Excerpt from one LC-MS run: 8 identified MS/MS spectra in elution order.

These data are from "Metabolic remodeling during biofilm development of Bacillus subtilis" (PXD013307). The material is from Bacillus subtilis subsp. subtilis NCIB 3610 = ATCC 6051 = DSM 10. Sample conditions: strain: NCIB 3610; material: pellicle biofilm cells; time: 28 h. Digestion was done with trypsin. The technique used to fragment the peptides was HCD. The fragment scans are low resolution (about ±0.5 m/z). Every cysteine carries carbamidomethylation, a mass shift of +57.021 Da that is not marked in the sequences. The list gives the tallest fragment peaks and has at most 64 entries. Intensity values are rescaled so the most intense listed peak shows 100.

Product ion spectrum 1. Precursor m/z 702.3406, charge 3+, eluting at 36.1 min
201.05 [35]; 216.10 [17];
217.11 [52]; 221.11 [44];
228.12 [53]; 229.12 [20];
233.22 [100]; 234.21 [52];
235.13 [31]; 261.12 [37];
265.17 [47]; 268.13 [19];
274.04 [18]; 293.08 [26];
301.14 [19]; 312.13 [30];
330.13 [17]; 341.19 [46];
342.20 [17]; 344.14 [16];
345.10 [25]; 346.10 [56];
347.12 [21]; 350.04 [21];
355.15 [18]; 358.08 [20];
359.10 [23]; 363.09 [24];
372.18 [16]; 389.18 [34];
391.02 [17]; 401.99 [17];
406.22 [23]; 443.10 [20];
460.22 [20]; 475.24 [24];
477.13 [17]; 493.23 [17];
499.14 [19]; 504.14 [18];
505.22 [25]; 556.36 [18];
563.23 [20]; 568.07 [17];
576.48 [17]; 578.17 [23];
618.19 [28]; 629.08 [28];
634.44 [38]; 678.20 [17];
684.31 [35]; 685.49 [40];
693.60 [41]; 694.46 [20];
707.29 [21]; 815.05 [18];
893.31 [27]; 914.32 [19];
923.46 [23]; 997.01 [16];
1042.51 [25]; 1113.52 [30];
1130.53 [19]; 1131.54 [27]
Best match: IFSEEISEQHNLDSIESK
Reliability: 99%
Bonds covered: 8 of 17
Stretches of unproven order: I1-F2, S3-E4, E5-I6, S7-E8, H10-L12, S14-I15, E16-K18
Annotation:
| m/z | ion |
|---|---|
| 363.09 | y(3) +ESK |
| 563.23 | y(5) +SI |
| 678.20 | y(6) +D |
| 1042.51 | y(9) +HNL |
| 391.02 | y(10) 3+ +Q |
| 693.60 | y(12) 2+ +SE |
| 815.05 | y(14) 2+ +EI |
| 261.12 | b(2) +IF |
| 477.13 | b(4) +SE |
| 216.10 | y(2)-H2O |
| 345.10 | y(3)-H2O |
| 330.13 | b(3)-H2O |
| 233.22 | a(2) |

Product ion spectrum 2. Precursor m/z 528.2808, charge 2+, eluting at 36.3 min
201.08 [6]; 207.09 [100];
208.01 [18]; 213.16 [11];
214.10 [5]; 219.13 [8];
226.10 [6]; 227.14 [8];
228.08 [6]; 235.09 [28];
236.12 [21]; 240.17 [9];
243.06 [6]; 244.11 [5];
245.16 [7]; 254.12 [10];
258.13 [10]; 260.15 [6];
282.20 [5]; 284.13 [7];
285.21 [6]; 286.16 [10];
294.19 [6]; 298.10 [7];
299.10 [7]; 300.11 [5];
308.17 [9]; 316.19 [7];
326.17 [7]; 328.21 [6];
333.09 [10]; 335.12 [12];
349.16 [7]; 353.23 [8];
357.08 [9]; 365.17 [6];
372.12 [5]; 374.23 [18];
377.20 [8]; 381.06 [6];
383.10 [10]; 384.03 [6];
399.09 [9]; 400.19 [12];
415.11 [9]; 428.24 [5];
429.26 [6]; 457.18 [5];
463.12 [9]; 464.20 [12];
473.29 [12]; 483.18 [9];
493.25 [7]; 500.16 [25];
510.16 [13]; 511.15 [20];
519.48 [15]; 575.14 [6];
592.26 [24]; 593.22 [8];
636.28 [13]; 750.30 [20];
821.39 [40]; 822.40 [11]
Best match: SFANYVNIK
Reliability: 99%
Bonds covered: 6 of 8
Stretches of unproven order: S1-F2, I8-K9
Annotation:
| m/z | ion |
|---|---|
| 260.15 | y(2) +IK |
| 374.23 | y(3) +N |
| 473.29 | y(4) +V |
| 636.28 | y(5) +Y |
| 750.30 | y(6) +N |
| 821.39 | y(7) +A |
| 235.09 | b(2) +SF |
| 243.06 | y(2)-NH3 |
| 207.09 | a(2) |
| 519.48 | parent-H2O 2+ |
| 822.40 | y(7) iso1 |

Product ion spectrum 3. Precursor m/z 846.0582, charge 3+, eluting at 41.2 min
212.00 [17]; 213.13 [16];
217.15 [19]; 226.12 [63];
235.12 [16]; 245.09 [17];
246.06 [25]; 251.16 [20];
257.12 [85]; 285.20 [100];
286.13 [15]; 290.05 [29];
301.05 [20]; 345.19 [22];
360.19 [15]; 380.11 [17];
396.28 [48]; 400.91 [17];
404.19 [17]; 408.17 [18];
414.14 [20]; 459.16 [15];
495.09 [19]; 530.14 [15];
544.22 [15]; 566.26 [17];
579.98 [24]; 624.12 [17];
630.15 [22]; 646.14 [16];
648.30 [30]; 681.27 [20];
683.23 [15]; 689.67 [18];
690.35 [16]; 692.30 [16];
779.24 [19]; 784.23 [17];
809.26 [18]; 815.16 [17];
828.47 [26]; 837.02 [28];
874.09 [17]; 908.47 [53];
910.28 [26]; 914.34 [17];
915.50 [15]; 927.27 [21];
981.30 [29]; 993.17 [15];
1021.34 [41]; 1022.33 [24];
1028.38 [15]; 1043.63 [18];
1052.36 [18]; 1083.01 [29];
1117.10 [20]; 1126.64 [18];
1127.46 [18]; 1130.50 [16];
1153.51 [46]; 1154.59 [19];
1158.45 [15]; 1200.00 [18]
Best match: HFESFMEIHPQTAATYNIEDR
Reliability: 99%
Bonds covered: 16 of 20
Stretches of unproven order: P10-Q11, N17-E19, D20-R21
Annotation:
| m/z | ion |
|---|---|
| 290.05 | y(2) +DR |
| 646.14 | y(5) +NIE |
| 809.26 | y(6) +Y |
| 910.28 | y(7) +T |
| 981.30 | y(8) +A |
| 1052.36 | y(9) +A |
| 1153.51 | y(10) +T |
| 689.67 | y(12) 2+ +PQ |
| 815.16 | y(14) 2+ +IH |
| 1126.64 | y(19) 2+ |
| 1200.00 | y(20) 2+ +F |
| 285.20 | b(2) +HF |
| 414.14 | b(3) +E |
| 251.16 | b(4) 2+ +S |
| 648.30 | b(5) +F |
| 779.24 | b(6) +M |
| 908.47 | b(7) +E |
| 1021.34 | b(8) +I |
| 1158.45 | b(9) +H |
| 579.98 | b(9) 2+ |
| 692.30 | b(11) 2+ +PQ |
| 396.28 | b(3)-H2O |
| 257.12 | a(2) |
| 1022.33 | b(8) iso1 |
| 1154.59 | y(10) iso1 |

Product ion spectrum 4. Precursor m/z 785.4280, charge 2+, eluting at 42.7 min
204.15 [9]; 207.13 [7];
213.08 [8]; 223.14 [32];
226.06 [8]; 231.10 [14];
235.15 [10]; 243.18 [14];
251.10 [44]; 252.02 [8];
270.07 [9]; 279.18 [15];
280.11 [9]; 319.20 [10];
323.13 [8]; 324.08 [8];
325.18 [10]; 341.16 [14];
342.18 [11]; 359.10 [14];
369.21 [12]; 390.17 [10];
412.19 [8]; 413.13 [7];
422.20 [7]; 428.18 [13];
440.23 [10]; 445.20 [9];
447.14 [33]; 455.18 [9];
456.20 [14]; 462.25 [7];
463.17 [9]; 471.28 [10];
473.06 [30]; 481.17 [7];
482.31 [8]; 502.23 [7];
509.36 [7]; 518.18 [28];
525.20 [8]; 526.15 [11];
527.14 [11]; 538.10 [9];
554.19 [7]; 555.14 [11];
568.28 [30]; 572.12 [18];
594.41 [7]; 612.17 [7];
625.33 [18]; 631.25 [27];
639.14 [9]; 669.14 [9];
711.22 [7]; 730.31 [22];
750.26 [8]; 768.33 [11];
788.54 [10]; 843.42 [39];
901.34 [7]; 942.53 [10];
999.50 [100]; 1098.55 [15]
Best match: HLSSMILYGPPGIGK
Reliability: 99%
Bonds covered: 7 of 14
Stretches of unproven order: H1-L2, S3-I6, P11-I13, G14-K15
Annotation:
| m/z | ion |
|---|---|
| 204.15 | y(2) +GK |
| 471.28 | y(5) +PGI |
| 568.28 | y(6) +P |
| 625.33 | y(7) +G |
| 788.54 | y(8) +Y |
| 901.34 | y(9) +L |
| 251.10 | b(2) +HL |
| 669.14 | b(6) |
| 538.10 | b(5)-H2O |
| 223.14 | a(2) |

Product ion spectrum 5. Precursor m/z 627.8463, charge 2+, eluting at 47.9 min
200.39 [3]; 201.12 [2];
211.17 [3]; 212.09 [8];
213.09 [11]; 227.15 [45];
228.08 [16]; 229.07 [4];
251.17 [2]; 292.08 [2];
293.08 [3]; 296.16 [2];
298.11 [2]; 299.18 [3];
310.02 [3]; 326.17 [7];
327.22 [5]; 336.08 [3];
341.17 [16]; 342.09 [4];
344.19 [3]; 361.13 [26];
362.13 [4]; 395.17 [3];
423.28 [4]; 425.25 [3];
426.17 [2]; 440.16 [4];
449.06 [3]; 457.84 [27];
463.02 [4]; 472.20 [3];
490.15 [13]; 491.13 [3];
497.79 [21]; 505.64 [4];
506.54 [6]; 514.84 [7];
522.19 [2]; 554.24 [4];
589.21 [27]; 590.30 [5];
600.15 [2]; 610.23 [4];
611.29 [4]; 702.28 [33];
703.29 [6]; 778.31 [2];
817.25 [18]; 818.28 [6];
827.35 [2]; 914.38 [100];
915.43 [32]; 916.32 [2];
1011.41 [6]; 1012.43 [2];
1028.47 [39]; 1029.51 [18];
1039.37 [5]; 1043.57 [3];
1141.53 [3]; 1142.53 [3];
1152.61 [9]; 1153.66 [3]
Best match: LLNPDIVEWR
Reliability: 99%
Bonds covered: 8 of 9
Stretches of unproven order: W9-R10
Annotation:
| m/z | ion |
|---|---|
| 361.13 | y(2) +WR |
| 490.15 | y(3) +E |
| 589.21 | y(4) +V |
| 702.28 | y(5) +I |
| 817.25 | y(6) +D |
| 914.38 | y(7) +P |
| 457.84 | y(7) 2+ |
| 1028.47 | y(8) +N |
| 1141.53 | y(9) +L |
| 227.15 | b(2) +LL |
| 341.17 | b(3) +N |
| 472.20 | y(3)-H2O |
| 1011.41 | y(8)-NH3 |
| 362.13 | y(2) iso1 |
| 491.13 | y(3) iso1 |
| 590.30 | y(4) iso1 |
| 703.29 | y(5) iso1 |
| 818.28 | y(6) iso1 |
| 915.43 | y(7) iso1 |
| 1012.43 | y(8)-NH3 iso1 |
| 1029.51 | y(8) iso1 |
| 1142.53 | y(9) iso1 |

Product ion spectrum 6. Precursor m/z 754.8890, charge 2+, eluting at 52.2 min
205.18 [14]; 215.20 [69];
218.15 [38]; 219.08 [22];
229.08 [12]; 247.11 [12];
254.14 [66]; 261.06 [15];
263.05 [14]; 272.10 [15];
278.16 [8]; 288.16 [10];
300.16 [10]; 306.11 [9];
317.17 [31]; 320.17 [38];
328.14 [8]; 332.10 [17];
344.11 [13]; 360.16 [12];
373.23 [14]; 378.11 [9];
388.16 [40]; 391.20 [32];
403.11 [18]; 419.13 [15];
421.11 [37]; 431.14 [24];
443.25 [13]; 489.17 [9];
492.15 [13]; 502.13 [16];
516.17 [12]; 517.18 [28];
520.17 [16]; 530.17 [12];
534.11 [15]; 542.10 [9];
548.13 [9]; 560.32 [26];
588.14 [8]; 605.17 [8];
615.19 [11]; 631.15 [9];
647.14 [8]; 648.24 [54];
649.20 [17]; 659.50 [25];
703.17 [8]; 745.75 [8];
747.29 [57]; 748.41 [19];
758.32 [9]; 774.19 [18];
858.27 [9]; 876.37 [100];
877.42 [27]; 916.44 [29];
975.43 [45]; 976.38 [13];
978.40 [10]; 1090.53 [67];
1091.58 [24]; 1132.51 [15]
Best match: LTGFDVEVMEAVAK
Reliability: 99%
Bonds covered: 11 of 13
Stretches of unproven order: L1-T2, A13-K14
Annotation:
| m/z | ion |
|---|---|
| 218.15 | y(2) +AK |
| 317.17 | y(3) +V |
| 388.16 | y(4) +A |
| 517.18 | y(5) +E |
| 648.24 | y(6) +M |
| 747.29 | y(7) +V |
| 876.37 | y(8) +E |
| 975.43 | y(9) +V |
| 1090.53 | y(10) +D |
| 215.20 | b(2) +LT |
| 272.10 | b(3) +G |
| 419.13 | b(4) +F |
| 534.11 | b(5) +D |
| 300.16 | y(3)-NH3 |
| 254.14 | b(3)-H2O |
| 516.17 | b(5)-H2O |
| 615.19 | b(6)-H2O |
| 391.20 | a(4) |
| 605.17 | a(6) |
| 745.75 | parent-H2O 2+ |
| 649.20 | y(6) iso1 |
| 748.41 | y(7) iso1 |
| 877.42 | y(8) iso1 |
| 976.38 | y(9) iso1 |
| 1091.58 | y(10) iso1 |

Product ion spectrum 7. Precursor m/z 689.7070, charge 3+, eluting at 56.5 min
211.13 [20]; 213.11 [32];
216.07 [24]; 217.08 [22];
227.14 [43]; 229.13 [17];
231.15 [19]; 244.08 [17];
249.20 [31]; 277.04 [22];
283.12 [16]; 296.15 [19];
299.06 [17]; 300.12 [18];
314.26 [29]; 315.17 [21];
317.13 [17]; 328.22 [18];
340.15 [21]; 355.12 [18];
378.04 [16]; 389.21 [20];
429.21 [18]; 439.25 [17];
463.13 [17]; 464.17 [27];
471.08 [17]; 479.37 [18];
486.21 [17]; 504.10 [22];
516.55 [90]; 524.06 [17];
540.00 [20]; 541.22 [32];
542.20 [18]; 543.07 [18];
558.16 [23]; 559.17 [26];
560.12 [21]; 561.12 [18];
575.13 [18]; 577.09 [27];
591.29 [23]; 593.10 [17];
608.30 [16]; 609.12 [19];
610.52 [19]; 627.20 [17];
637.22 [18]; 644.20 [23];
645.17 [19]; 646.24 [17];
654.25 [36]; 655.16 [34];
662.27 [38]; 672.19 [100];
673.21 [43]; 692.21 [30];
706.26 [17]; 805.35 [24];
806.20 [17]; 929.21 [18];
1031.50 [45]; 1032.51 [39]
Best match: IVTIGGGSSYTPELVEGFIK
Reliability: 90%
Bonds covered: 7 of 19
Stretches of unproven order: I1-V2, T3-G6, G7-T11, P12-E13, G17-K20
Annotation:
| m/z | ion |
|---|---|
| 464.17 | y(4) |
| 593.10 | y(5) +E |
| 692.21 | y(6) +V |
| 805.35 | y(7) +L |
| 1031.50 | y(9) +PE |
| 213.11 | b(2) +IV |
| 541.22 | b(6) |

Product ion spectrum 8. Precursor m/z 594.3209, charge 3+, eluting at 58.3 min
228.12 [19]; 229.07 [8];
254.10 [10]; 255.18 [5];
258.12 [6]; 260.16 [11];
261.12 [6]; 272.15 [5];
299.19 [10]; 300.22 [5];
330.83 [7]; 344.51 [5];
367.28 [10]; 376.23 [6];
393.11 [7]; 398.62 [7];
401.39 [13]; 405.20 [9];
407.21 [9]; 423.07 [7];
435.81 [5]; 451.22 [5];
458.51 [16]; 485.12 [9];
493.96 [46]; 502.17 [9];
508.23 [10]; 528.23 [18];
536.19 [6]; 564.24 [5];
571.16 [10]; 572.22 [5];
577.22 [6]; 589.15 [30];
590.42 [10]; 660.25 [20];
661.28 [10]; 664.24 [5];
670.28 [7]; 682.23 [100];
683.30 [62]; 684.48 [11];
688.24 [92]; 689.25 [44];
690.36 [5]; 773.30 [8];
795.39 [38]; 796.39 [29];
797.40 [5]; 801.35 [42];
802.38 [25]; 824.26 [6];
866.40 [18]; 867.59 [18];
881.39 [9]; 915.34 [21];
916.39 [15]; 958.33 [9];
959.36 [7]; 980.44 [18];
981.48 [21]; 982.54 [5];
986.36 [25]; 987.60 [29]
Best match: DRTESVLNAISSTFLK
Reliability: 99%
Bonds covered: 11 of 15
Stretches of unproven order: D1-R2, T3-E4, L15-K16
Annotation:
| m/z | ion |
|---|---|
| 260.16 | y(2) +LK |
| 407.21 | y(3) +F |
| 508.23 | y(4) +T |
| 682.23 | y(6) +SS |
| 795.39 | y(7) +I |
| 866.40 | y(8) +A |
| 980.44 | y(9) +N |
| 272.15 | b(2) +DR |
| 502.17 | b(4) +TE |
| 589.15 | b(5) +S |
| 688.24 | b(6) +V |
| 801.35 | b(7) +L |
| 401.39 | b(7) 2+ |
| 915.34 | b(8) +N |
| 986.36 | b(9) +A |
| 493.96 | b(9) 2+ |
| 577.22 | y(5)-H2O |
| 664.24 | y(6)-H2O |
| 254.10 | b(2)-H2O |
| 571.16 | b(5)-H2O |
| 670.28 | b(6)-H2O |
| 660.25 | a(6) |
| 773.30 | a(7) |
| 689.25 | b(6) iso1 |
| 802.38 | b(7) iso1 |
| 916.39 | b(8) iso1 |